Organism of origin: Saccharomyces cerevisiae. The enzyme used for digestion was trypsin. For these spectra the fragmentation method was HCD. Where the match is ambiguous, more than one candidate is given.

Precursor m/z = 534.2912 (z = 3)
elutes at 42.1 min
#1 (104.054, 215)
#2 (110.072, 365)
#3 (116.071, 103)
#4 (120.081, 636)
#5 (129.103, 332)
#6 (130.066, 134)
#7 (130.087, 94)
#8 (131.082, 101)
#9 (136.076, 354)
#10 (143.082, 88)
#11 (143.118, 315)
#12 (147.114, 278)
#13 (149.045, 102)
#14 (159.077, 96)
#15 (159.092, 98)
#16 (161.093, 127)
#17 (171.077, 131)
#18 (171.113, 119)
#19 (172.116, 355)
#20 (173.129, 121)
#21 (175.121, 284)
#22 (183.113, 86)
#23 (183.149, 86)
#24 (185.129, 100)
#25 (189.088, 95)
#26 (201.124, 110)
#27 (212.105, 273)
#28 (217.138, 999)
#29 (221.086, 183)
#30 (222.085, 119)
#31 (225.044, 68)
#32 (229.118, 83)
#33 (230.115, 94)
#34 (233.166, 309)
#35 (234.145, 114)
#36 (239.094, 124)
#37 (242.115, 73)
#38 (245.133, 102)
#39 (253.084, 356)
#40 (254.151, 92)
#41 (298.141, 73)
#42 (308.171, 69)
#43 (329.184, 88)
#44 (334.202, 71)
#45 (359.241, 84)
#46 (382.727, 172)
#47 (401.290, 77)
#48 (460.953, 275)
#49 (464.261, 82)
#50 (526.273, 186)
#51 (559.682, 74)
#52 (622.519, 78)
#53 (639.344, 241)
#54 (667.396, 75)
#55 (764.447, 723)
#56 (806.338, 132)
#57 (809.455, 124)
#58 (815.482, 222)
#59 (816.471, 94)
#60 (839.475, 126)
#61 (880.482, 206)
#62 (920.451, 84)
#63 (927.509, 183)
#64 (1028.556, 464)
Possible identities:
* MIASAVTYPHEILR, secure
Formula: C72H117N19O20S | Theoretical neutral mass: 1599.8443 Da | Precursor mass error: +4.7 ppm | Explained intensity: 39% | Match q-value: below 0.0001 | From protein: Mitochondrial nicotinamide adenine dinucleotide transporter 1 (YIA6, P40556) | Species: Saccharomyces cerevisiae
Assignments:
104.054,immonium M
110.072,immonium H
136.076,immonium Y
175.121,y_1
212.105,internal-ASA-H2O
217.138,a_2
230.115,internal-ASA
245.133,b_2
329.184,internal-ASAV
334.202,y_5++
382.727,y_6++
401.290,y_3
464.261,y_7++
667.396,y_5
764.447,y_6
927.509,y_7
1028.556,y_8